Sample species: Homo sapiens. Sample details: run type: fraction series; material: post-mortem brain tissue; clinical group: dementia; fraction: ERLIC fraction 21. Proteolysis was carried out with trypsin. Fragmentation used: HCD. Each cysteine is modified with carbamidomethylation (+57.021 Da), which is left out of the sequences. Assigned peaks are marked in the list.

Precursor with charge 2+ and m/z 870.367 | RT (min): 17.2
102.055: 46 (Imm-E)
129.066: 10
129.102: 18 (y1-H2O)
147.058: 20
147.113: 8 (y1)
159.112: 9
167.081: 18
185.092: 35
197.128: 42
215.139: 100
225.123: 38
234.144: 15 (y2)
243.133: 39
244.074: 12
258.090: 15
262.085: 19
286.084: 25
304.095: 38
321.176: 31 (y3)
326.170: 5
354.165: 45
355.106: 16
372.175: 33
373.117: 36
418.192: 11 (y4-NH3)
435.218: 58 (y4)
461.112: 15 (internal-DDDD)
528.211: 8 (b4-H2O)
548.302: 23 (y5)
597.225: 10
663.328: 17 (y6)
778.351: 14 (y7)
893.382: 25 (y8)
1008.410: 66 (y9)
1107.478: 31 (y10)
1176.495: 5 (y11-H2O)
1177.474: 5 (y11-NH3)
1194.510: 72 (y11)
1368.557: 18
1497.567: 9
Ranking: {"[Carbamyl]-EIEMSVDDDDINSSK": 0.99}
Theoretical neutral mass: 1738.7203 Da | Intensity explained: 44% | Backbone bonds with an ion: 11 of 14 | Source protein: Anillin (ANLN, Q9NQW6) | Position in protein: 549-563 | Organism: Homo sapiens | Order not shown by the fragments: E1-M4